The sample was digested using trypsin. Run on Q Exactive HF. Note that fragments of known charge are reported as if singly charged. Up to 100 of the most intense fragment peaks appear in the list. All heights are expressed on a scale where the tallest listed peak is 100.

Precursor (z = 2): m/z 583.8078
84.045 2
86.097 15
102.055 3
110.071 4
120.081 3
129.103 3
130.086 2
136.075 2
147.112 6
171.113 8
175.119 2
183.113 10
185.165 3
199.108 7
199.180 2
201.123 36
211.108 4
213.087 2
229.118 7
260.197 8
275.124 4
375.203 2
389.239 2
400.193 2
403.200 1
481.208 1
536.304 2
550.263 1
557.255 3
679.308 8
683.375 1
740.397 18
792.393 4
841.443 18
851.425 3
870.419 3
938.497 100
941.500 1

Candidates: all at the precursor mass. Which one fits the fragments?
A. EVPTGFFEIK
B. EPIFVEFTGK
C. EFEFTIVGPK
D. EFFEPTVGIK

A
Matching the b and y ions to the spectrum gives 9 for A, 1 for B, 1 for C and 2 for D.

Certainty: firm
Fragment ions:
y1 147.112
y2 260.197
y3 389.239
y4 536.304
y5 683.375
y6 740.397
y7 841.443
y8 938.497
b2 229.118
y1-H2O 129.103
y1-NH3 130.086
b2-H2O 211.108
a1 102.055
a2 201.123
int. PT-CO 171.113
int. PT 199.108
int. PTGF 403.200
int. GFFE 481.208
int. PTGFF 550.263
int. PTGFFE 679.308
imm. E-H2O 84.045
imm. L/I 86.097
imm. F 120.081